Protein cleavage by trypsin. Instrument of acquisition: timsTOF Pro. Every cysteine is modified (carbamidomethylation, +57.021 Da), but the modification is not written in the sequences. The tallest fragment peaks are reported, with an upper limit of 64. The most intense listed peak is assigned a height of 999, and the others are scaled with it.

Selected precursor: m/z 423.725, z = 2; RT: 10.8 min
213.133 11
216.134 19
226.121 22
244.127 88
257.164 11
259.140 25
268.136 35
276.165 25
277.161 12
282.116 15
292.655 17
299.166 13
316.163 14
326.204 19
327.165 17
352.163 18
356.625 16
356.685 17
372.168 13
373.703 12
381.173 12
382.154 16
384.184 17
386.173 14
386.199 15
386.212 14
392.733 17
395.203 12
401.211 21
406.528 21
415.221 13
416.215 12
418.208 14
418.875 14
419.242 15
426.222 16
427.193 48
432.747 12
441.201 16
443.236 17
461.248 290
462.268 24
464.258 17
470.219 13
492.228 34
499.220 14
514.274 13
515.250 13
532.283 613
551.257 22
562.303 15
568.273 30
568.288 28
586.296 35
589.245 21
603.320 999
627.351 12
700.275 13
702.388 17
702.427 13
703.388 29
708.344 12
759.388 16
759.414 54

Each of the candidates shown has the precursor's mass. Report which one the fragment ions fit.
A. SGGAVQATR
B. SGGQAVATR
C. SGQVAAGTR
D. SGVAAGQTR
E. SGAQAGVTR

SGVAAGQTR, candidate D. Matches (b and y ions) = 3 for A, 3 for B, 3 for C, 8 for D and 3 for E.

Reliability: 99%
Interpreted peaks:
603.320	y6
532.283	y5
461.248	y4
244.127	b3
759.414	y8
586.296	y6-NH3
259.140	y2-NH3
276.165	y2
226.121	b3-H2O
216.134	a3
443.236	y4-H2O
702.388	y7
386.199	b5
386.212	y3-H2O
515.250	y5-NH3
514.274	y5-H2O